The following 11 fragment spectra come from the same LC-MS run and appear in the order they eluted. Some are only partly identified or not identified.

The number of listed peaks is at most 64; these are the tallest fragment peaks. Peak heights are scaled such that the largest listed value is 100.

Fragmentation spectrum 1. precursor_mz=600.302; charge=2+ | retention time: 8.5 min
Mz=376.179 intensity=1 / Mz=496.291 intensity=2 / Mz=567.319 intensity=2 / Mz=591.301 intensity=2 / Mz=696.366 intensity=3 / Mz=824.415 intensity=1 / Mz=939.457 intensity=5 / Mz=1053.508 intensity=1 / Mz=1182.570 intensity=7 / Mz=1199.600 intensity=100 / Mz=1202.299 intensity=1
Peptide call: REPIAEQDNK
ID confidence: 90%
Backbone bonds with an ion: 6 of 9; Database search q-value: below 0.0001; Source protein: Cell division protein FtsZ (ftsZ, A5FIX1); Position in protein: 477-486; Neutral mass: 1198.589 Da; Stretches of unproven order: R1-I4
Annotation: y3 (376.179), b4 (496.291), b5 (567.319), parent-18^2 (591.301), b6 (696.366), b7 (824.415), b8 (939.457), b9 (1053.508), parent (1199.600)

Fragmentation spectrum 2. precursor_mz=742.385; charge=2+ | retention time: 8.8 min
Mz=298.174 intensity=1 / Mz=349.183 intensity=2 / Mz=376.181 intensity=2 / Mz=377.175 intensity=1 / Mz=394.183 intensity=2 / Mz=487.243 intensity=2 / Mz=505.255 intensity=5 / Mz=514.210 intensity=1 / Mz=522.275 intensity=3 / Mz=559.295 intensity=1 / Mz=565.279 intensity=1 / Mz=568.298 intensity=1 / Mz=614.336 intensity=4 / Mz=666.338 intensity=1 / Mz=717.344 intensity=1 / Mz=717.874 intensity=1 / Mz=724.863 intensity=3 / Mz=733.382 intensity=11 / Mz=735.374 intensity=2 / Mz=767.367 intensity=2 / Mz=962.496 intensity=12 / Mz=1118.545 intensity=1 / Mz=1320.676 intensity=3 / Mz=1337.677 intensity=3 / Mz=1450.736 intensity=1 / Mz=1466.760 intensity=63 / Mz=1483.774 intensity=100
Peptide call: QQHKPVTTSGAMAK
ID confidence: 90%
Backbone bonds with an ion: 5 of 13; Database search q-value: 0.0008; Neutral mass: 1482.755 Da; Stretches of unproven order: P5-A11, M12-A13
Annotation: b3 (394.183), b4-17 (505.255), b4 (522.275), b11-18^2 (559.295), b11^2 (568.298), y12^2 (614.336), parent-18^2 (733.382), y10 (962.496), b11-17 (1118.545), b13 (1337.677), parent (1483.774)

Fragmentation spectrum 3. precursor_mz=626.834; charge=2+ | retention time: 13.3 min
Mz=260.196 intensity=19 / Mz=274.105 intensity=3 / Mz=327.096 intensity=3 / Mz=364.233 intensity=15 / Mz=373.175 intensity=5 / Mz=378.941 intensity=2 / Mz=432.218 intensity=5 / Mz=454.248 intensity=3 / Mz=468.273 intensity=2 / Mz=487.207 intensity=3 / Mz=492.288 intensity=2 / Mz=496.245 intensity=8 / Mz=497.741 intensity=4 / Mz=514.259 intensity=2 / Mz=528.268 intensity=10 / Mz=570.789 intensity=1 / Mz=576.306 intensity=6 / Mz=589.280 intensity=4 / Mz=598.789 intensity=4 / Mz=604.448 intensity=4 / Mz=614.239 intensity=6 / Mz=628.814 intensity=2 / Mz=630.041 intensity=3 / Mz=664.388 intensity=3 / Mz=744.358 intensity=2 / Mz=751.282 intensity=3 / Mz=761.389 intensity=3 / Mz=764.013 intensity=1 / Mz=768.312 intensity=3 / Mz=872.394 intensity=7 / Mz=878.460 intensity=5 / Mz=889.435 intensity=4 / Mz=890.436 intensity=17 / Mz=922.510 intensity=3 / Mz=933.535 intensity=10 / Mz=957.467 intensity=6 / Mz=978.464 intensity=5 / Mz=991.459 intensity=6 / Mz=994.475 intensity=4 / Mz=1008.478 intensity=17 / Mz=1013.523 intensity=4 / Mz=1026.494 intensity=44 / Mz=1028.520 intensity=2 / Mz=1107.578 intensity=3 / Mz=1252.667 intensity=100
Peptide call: LLHQNNSADLK
ID confidence: 99%
Backbone bonds with an ion: 4 of 10; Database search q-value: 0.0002; Source protein: Regulatory protein, luxR family (SAMN05444388_11290, A0A1M5TXX1); Position in protein: 12-22; Neutral mass: 1251.653 Da; Stretches of unproven order: N5-D9, L10-K11
Annotation: y2 (260.196), int. SAD (274.105), b3 (364.233), b4 (492.288), y8 (889.435), y9-18 (1008.478), y9 (1026.494), parent (1252.667)

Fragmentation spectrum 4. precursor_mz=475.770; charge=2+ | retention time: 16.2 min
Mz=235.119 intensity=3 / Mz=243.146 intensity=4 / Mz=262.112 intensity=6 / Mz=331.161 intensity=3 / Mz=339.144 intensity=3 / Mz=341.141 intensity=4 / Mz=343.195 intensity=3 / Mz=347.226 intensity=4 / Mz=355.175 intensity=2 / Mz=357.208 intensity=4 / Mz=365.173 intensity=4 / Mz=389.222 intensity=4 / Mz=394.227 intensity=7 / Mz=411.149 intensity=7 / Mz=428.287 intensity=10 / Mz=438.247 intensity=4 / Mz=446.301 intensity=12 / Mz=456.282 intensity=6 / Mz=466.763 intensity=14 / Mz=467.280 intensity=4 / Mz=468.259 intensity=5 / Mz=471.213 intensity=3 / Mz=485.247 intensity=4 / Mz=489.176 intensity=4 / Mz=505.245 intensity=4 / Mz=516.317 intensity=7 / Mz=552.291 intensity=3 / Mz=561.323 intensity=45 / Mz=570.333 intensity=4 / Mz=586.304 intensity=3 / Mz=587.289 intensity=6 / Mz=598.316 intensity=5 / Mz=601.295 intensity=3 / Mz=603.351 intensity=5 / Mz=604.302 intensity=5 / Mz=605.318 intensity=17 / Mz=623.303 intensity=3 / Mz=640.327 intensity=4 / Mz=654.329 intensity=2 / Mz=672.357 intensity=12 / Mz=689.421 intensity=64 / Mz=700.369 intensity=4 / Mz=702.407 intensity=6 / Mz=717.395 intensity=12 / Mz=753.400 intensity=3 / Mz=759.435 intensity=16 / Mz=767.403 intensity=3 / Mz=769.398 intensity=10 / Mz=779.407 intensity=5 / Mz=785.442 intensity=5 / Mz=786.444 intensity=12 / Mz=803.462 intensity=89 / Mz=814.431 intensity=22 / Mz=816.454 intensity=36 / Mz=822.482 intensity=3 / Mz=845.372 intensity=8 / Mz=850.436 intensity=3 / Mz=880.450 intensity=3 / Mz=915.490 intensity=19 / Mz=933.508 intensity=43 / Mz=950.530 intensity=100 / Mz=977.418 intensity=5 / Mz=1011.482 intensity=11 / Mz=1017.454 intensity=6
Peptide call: FNKDVLSK
ID confidence: 99%
Backbone bonds with an ion: 6 of 7; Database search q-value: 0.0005; Neutral mass: 949.525 Da; Stretches of unproven order: S7-K8
Annotation: int. KDV (343.195), y3 (347.226), y4-18 (428.287), y4 (446.301), int. KDVL (456.282), parent-18^2 (466.763), b4 (505.245), y5 (561.323), b5-18 (586.304), b5-17 (587.289), b5 (604.302), y6 (689.421), b6-17 (700.369), b6 (717.395), y7-18 (785.442), y7-17 (786.444), y7 (803.462), parent (950.530)

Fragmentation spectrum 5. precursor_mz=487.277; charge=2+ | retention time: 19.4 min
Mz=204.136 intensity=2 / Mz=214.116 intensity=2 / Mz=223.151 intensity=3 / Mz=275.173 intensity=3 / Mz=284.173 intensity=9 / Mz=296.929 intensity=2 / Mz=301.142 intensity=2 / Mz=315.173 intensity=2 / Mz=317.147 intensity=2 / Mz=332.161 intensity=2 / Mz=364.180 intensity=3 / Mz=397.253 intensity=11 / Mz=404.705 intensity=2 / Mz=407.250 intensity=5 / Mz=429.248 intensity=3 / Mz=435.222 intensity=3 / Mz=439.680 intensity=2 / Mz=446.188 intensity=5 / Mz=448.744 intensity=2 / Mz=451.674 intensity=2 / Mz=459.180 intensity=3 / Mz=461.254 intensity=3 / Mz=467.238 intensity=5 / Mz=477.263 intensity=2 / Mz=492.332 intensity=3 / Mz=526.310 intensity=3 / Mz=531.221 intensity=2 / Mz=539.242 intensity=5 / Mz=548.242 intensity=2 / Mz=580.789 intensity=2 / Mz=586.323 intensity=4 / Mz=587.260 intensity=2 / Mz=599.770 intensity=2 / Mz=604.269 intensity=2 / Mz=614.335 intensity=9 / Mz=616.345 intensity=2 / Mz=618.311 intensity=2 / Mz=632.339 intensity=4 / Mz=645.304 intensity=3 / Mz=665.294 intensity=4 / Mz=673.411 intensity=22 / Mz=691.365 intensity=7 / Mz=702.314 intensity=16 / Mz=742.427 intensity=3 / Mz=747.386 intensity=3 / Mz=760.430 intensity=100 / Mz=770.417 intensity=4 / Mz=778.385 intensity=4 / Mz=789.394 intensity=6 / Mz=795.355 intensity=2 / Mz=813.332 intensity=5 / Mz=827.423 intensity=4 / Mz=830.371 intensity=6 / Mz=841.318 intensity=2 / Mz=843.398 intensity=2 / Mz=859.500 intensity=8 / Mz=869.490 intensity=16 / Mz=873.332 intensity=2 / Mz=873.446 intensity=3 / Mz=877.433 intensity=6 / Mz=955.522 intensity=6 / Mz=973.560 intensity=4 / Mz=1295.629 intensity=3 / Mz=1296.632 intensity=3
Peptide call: NVSYIIHK
ID confidence: 99%
Backbone bonds with an ion: 6 of 7; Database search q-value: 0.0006; Source protein: Agmatine deiminase (SAMN05444388_104171, A0A1M6V0T3); Position in protein: 79-86; Neutral mass: 972.539 Da; Stretches of unproven order: Y4-I5
Annotation: b2 (214.116), y2 (284.173), y3 (397.253), y5 (673.411), y6-18 (742.427), y6 (760.430), b7 (827.423), y7 (859.500)

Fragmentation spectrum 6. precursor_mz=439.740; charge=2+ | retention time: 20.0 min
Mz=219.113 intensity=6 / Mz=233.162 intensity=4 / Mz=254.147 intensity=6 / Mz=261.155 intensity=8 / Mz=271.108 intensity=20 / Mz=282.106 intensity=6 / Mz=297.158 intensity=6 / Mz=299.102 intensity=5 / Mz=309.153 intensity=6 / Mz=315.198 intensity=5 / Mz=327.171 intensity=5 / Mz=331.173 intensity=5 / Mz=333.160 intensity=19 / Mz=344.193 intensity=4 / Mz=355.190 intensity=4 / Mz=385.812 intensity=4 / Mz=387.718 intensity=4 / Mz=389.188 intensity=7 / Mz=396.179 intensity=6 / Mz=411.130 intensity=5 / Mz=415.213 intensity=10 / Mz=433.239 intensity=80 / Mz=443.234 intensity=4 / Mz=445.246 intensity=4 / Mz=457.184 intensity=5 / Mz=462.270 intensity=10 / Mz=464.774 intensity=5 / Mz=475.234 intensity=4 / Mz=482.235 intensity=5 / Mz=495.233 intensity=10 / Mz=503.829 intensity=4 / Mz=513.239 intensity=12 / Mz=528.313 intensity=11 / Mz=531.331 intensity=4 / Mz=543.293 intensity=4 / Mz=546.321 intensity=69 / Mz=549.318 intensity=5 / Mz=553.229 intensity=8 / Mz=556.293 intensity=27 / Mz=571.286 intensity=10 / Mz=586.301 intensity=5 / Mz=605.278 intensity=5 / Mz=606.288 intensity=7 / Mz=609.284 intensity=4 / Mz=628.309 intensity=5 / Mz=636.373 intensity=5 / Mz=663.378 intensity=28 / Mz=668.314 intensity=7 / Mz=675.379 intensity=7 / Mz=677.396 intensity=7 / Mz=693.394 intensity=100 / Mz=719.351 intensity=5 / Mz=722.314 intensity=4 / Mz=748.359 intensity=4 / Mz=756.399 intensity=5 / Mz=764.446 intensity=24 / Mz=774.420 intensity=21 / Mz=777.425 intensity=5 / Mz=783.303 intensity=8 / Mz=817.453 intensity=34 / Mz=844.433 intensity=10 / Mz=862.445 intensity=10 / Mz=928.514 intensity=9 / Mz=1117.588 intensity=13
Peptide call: NAFITGAGK
ID confidence: 90%
Backbone bonds with an ion: 3 of 8; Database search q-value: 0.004; Source protein: 3-oxoacyl-[acyl-carrier protein] reductase (SAMN05444388_102619, A0A1M5JN65); Position in protein: 8-16; Neutral mass: 877.465 Da; Stretches of unproven order: N1-A2, T5-K9
Annotation: b3 (333.160), y5 (433.239), y6-18 (528.313), y6 (546.321), b6-18 (586.301), y7-18 (675.379), y7 (693.394)

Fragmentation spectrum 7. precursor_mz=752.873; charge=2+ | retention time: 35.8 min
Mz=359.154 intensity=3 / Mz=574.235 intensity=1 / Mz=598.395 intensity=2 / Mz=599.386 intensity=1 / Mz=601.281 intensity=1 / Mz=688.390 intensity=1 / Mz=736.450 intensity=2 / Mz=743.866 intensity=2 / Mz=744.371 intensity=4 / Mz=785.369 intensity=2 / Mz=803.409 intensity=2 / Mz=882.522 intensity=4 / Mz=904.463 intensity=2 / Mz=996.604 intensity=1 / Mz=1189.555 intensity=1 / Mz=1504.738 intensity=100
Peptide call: KDDIETDIEELGK
ID confidence: 90%
Backbone bonds with an ion: 4 of 12; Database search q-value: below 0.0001; Source protein: Diaminopimelate decarboxylase (lysA, A0A1M5PYZ0); Position in protein: 225-237; Neutral mass: 1503.731 Da; Stretches of unproven order: K1-D3, I4-E5, I8-K13
Annotation: b3 (359.154), b5 (601.281), y6 (688.390), parent-18^2 (743.866), parent-17^2 (744.371), y7 (803.409), y8 (904.463), parent (1504.738)

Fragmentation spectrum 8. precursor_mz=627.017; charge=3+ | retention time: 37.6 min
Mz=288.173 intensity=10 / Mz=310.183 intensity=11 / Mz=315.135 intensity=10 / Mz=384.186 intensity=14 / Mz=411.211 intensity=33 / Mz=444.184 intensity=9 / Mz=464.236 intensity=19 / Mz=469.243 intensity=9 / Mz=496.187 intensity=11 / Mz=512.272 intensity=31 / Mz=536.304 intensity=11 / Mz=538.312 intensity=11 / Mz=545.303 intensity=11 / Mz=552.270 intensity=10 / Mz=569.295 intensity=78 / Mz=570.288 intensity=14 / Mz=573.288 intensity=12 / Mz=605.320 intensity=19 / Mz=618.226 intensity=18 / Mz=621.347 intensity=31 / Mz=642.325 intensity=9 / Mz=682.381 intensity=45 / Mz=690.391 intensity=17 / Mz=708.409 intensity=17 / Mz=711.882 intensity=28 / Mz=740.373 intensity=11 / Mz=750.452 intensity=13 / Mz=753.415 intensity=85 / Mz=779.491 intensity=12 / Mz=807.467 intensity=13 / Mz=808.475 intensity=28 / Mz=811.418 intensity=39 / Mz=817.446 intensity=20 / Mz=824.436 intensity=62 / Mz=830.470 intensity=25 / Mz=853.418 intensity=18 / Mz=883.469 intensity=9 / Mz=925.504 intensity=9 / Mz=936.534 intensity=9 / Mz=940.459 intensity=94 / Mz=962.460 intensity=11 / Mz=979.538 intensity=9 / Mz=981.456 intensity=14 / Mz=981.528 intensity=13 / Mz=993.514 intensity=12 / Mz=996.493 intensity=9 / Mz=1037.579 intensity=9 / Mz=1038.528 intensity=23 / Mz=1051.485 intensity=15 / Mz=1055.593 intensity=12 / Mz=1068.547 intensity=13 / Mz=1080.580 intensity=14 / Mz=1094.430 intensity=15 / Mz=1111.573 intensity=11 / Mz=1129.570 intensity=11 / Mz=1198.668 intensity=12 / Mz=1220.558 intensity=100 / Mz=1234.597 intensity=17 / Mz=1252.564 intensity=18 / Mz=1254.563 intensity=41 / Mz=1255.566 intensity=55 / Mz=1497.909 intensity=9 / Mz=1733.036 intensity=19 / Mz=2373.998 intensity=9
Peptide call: VKPNPTIGFTAALGTTYK
ID confidence: 90%
Backbone bonds with an ion: 8 of 17; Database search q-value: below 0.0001; Source protein: Outer membrane protein beta-barrel domain-containing protein (Fjoh_1311, A5FKD0); Position in protein: 197-214; Neutral mass: 1878.029 Da; Stretches of unproven order: V1-I7, T15-K18
Annotation: b6-18^2 (310.183), y4 (512.272), y5-17 (552.270), y5 (569.295), parent-17^3 (621.347), y6 (682.381), y14-18^2 (711.882), b7 (750.452), y7 (753.415), b8 (807.467), y16-18^2 (817.446), y8 (824.436), y9 (925.504), b9-18 (936.534), b10-18 (1037.579), b10 (1055.593), y11-18 (1111.573), y11 (1129.570)

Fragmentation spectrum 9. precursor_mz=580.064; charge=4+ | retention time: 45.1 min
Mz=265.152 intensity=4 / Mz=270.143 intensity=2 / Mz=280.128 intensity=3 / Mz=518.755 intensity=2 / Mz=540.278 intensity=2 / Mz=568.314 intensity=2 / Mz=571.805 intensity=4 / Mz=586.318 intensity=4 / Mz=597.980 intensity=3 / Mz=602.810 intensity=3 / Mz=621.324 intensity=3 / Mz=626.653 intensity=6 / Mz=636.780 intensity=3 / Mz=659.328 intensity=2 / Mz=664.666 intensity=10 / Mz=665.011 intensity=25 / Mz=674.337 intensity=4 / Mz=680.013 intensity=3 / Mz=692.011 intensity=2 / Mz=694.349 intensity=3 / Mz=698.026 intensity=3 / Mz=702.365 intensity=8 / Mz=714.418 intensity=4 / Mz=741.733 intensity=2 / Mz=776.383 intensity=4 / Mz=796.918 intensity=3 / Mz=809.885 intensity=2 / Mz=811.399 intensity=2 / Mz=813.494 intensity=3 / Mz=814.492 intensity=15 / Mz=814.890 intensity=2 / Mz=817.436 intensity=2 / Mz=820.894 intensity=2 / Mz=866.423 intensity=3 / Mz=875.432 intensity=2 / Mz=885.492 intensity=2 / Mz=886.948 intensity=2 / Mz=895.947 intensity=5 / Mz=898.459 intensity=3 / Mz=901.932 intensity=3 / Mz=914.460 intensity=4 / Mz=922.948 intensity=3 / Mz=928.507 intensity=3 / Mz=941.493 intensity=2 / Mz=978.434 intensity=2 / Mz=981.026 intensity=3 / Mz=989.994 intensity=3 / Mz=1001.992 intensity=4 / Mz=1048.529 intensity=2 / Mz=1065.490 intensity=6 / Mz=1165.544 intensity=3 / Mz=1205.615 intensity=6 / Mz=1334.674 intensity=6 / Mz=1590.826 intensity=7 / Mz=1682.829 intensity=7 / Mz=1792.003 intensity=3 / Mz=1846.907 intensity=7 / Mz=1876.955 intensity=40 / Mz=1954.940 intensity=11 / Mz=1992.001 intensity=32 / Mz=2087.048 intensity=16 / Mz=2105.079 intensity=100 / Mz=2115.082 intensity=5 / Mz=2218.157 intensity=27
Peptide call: VLLNSSIEKEFEDVKYIYK
ID confidence: 99%
Backbone bonds with an ion: 11 of 18; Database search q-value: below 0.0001; Source protein: UspA domain protein (Fjoh_3232, A5FEX1); Position in protein: 200-218; Neutral mass: 2316.227 Da; Stretches of unproven order: S6-I7, E8-E10, F11-E12, Y16-K19
Annotation: y4-18 (568.314), y4 (586.318), y9^2 (602.810), y15^3 (626.653), y16^3 (664.666), y17^3 (702.365), y5 (714.418), y6 (813.494), y14-18^2 (886.948), y14^2 (895.947), y7 (928.507), y12 (1590.826), b16-18 (1876.955), y16 (1992.001), y17-18 (2087.048), y17 (2105.079), y18 (2218.157)

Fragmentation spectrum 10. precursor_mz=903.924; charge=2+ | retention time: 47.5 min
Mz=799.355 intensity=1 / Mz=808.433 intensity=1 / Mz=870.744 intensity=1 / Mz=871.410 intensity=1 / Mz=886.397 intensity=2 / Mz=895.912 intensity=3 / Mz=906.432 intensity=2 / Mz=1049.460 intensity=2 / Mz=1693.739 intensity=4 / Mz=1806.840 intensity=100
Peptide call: IPSINSFSEEFYMSR
ID confidence: 60%
Alternative assignments: anything else, 40%
Neutral mass: 1805.833 Da
Annotation: y14 (1693.739), parent (1806.840)

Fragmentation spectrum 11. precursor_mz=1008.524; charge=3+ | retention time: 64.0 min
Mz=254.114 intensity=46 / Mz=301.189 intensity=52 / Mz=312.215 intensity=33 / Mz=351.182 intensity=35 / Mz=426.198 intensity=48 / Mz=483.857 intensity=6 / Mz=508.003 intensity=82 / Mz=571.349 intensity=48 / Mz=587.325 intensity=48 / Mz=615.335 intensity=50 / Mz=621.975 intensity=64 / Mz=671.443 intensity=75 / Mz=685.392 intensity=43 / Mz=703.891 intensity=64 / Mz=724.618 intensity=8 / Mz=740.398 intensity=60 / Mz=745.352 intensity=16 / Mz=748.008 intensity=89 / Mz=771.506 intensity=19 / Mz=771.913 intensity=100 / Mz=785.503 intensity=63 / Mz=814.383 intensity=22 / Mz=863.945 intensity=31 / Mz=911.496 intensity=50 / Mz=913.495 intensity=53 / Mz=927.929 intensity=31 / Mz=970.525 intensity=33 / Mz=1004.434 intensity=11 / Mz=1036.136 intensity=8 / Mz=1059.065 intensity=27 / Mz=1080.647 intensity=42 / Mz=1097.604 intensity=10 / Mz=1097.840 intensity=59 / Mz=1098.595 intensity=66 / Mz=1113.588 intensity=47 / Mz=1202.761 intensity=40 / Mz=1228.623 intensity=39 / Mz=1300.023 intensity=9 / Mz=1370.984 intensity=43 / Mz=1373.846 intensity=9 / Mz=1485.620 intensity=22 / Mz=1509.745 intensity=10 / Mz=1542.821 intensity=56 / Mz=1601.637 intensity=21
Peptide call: SLTGSNDPLIVLDGVPFAGSIGDINPVDIK
ID confidence: 60%
Alternative assignments: anything else, 40%
Neutral mass: 3022.550 Da
Annotation: y5 (571.349), y6 (685.392), y15^2 (771.913), y8 (913.495), y9 (970.525), b11 (1097.604), y15 (1542.821)

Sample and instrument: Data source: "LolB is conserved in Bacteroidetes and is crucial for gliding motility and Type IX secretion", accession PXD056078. The sample under study is from Flavobacterium johnsoniae. Membranes pelleted by ultracentrifugation, inner membrane solubilized with N-lauroylsarcosine; FASP trypsin digestion; nanoElute2 60 min gradient, C18 25 cm column; timsTOF Pro PASEF; PEAKS label-free quantification. Digestion was done with trypsin. Instrument used: timsTOF Pro.